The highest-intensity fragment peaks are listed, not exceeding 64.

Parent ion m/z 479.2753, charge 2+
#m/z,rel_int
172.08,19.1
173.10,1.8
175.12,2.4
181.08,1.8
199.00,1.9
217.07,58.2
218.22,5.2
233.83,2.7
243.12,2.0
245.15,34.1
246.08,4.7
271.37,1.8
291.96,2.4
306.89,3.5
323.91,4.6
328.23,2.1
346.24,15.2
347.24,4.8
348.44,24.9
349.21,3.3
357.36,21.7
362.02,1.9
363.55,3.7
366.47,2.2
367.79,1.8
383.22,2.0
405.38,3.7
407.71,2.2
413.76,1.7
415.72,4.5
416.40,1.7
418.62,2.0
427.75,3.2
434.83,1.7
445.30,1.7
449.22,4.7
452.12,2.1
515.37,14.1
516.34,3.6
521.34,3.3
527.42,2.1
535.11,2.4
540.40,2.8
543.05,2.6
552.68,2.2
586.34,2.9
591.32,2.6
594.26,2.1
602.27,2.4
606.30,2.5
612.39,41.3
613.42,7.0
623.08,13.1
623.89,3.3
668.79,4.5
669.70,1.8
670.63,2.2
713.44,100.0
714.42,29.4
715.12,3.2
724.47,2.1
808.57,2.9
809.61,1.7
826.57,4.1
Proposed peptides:
#1 MITPPAISK: near certain
Modified residues: none
Molecular formula: C43H76N10O12S
Share of listed intensity explained: 71%
Backbone bonds with an ion: 7 of 8
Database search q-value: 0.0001
Observed mass: 956.536 Da
Ion assignments: 347.24: y3; 515.37: y5; 612.39: y6; 713.44: y7; 357.36: y7(2+); 826.57: y8; 245.15: b2; 346.24: b3; 540.40: b5; 724.47: b7; 348.44: y7-H2O(2+); 808.57: y8-H2O; 328.23: b3-H2O; 217.07: a2; 516.34: y5+i; 613.42: y6+i; 714.42: y7+i; 809.61: y8-H2O+i

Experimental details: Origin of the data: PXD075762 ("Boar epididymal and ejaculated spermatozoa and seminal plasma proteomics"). The sample is from Sus scrofa domesticus. The digest was prepared with trypsin. Fragmentation by CID; spectra measured on LTQ Orbitrap Velos. Expect fragment mass errors of up to 0.5 m/z.